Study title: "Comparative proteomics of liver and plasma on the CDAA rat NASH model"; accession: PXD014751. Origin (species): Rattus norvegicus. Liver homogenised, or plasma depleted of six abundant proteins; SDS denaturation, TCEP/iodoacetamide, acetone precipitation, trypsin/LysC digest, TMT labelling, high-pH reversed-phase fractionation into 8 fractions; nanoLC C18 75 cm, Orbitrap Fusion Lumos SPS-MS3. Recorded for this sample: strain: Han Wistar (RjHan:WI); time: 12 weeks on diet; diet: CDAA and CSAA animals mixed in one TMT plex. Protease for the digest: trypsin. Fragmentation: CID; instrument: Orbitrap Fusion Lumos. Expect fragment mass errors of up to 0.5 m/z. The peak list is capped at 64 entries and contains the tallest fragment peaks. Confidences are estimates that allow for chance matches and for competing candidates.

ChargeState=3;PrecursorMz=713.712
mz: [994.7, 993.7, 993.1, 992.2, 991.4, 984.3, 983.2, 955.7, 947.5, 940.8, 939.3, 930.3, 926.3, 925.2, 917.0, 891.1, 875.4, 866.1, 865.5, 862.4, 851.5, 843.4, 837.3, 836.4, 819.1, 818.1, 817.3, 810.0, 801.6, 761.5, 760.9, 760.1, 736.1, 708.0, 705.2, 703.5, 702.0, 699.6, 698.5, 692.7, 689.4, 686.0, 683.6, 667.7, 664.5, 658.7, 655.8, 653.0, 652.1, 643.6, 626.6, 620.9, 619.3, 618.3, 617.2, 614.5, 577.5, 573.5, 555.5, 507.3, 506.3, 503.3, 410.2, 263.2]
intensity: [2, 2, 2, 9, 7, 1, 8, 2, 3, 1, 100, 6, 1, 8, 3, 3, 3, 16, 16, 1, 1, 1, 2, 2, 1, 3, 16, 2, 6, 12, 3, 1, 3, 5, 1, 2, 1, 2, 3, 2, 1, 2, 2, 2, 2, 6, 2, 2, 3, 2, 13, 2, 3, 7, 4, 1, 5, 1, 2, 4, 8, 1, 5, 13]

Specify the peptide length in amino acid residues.
17 residues.

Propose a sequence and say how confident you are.
[+229.1629]-LVLPGGIDTHTHMQFPF
Estimated probability: 0.99

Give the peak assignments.
939.3 = b15(2+) | 865.5 = b14(2+) | 626.6 = b15(3+) | 263.2 = y2 | 801.6 = b13(2+) | 410.2 = y3 | 994.7 = b8

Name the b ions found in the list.
b8, b13, b14 and b15.

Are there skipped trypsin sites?
None.